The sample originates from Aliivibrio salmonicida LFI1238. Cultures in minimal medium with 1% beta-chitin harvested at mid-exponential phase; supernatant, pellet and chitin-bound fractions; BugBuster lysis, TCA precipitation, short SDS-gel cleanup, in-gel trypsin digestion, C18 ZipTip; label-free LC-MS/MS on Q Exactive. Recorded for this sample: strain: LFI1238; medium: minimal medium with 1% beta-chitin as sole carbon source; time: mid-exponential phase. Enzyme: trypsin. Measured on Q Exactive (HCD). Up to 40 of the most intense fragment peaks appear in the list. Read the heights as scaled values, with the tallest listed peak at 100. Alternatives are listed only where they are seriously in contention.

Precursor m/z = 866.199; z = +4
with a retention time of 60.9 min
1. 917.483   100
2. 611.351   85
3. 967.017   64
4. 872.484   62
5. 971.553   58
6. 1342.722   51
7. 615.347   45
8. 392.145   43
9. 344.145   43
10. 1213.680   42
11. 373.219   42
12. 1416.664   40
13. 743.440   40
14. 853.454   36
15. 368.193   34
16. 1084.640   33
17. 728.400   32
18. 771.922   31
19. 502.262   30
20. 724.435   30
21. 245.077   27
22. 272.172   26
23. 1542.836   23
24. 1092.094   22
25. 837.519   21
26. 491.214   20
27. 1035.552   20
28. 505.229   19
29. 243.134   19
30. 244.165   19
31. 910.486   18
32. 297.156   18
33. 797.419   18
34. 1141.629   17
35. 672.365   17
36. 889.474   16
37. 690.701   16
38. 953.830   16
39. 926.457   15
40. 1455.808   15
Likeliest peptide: VDEFLEGPAKDTNIVGAYSLEELVEKLETPR
Estimated confidence: high, 99%
PTMs: none
Chemical formula: C154H245N37O53
Calculated monoisotopic mass: 3460.7613 Da
From protein: 6-phosphogluconate dehydrogenase, decarboxylating (gnd, B6ERV5)
Measured neutral mass: 3460.767 Da
Assigned peaks:
ion	m/z
LE internal	243.134
DE internal	245.077
y2	272.172
b3	344.145
y3	373.219
DEF internal	392.145
b4	491.214
y4	502.262
DEFL internal	505.229
y5	615.347
y12²⁺	728.400
y6	743.440
y13²⁺	771.922
y14²⁺	853.454
y7	872.484
y25³⁺	910.486
y16²⁺	917.483
y17²⁺	967.017
y8	971.553
y9	1084.640
y10	1213.680
y11	1342.722
b13	1416.664
y12	1455.808
y13	1542.836